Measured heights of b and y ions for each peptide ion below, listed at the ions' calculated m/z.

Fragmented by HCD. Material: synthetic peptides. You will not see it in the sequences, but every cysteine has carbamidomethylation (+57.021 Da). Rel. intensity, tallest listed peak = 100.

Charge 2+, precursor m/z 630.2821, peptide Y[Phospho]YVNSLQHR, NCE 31
175.12, 82 <y1>
312.18, 9 <y2>
407.10, 43 <b2>
427.24, 22 <y7²⁺>
440.24, 30 <y3>
508.77, 8 <y8²⁺>
553.32, 8 <y4>
640.35, 30 <y5>
754.40, 100 <y6>
853.46, 48 <y7>

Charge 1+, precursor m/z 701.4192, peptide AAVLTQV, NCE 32
242.15, 100 <b3>
246.14, 18 <y2>
347.19, 29 <y3>
355.23, 18 <b4>
456.28, 16 <b5>
460.28, 4 <y4>
584.34, 5 <b6>

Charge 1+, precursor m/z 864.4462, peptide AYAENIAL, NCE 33
235.11, 100 <b2>
306.14, 64 <b3>
435.19, 16 <b4>
549.23, 32 <b5>
662.31, 10 <b6>
733.35, 9 <b7>

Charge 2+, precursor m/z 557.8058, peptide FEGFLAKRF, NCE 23
277.12, 50 <b2>
419.75, 100 <y7²⁺>
475.27, 25 <b8²⁺>
484.27, 75 <y8²⁺>
521.32, 25 <y4>
634.40, 50 <y5>
838.49, 100 <y7>

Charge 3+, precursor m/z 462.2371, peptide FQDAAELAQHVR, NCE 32
175.12, 31 <y1>
206.13, 5 <y3²⁺>
270.16, 2 <y4²⁺>
274.19, 23 <y2>
276.13, 28 <b2>
305.67, 12 <y5²⁺>
362.22, 25 <y6²⁺>
391.16, 10 <b3>
411.25, 48 <y3>
426.74, 12 <y7²⁺>
462.26, 31 <y8²⁺>
497.78, 11 <y9²⁺>
533.24, 2 <b5>
539.30, 53 <y4>
555.29, 19 <y10²⁺>
610.34, 100 <y5>
619.32, 2 <y11²⁺>
662.28, 3 <b6>
723.43, 54 <y6>
852.47, 31 <y7>
923.51, 17 <y8>
994.54, 5 <y9>
1109.57, 1 <y10>

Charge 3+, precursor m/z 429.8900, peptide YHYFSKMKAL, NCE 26
132.10, 51 <y1>
203.14, 9 <y2>
295.69, 5 <y5²⁺>
301.13, 100 <b2>
331.23, 11 <y3>
339.20, 6 <y6²⁺>
462.27, 25 <y4>
464.19, 31 <b3>
494.27, 49 <y8²⁺>
543.27, 12 <b8²⁺>
562.80, 85 <y9²⁺>
578.78, 27 <b9²⁺>
590.37, 9 <y5>
611.26, 12 <b4>
677.40, 24 <y6>
698.29, 6 <b5>
824.47, 15 <y7>